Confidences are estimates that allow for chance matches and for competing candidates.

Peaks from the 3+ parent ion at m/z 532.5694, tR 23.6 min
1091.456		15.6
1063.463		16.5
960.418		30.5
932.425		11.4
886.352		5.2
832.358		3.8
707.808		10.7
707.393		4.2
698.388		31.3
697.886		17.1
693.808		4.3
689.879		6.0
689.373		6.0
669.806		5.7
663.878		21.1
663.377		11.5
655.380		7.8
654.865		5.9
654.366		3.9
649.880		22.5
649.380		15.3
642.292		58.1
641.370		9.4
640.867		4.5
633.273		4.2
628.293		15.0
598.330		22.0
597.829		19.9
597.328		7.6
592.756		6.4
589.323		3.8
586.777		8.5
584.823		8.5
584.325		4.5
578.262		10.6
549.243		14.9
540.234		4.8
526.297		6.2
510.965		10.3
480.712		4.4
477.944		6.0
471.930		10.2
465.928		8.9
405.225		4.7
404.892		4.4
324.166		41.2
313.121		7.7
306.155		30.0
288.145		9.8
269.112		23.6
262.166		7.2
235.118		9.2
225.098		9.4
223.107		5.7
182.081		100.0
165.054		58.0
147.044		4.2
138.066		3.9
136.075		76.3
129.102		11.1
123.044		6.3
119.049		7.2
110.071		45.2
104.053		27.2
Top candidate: VSHPSTTC[Carbamidomethyl]REQMY
P(correct): 0.90
Calculated mass: 1594.6868 Da
Bonds covered: 5 of 12
Protein match: DNA-dependent protein kinase catalytic subunit (PRKDC, P78527)
Organism: Homo sapiens
Neutral mass: 1594.686 Da
Residues the ladder does not order: V1-H3, P4-T7, C8-E10
Peaks accounted for: 104.053 = imm(M); 110.071 = imm(H); 136.075 = imm(Y); 182.081 = y1; 225.098 = int. SH; 235.118 = int. HP; 306.155 = b3-H2O; 313.121 = y2; 324.166 = b3; 578.262 = b10²⁺; 642.292 = b11²⁺; 707.808 = b12²⁺; 886.352 = y6

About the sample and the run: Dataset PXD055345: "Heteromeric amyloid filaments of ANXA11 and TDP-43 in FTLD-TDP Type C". The sample was sourced from Homo sapiens. Peptides were produced with chymotrypsin as the protease. The measurements used Q Exactive Plus as the mass spectrometer and HCD for fragmentation.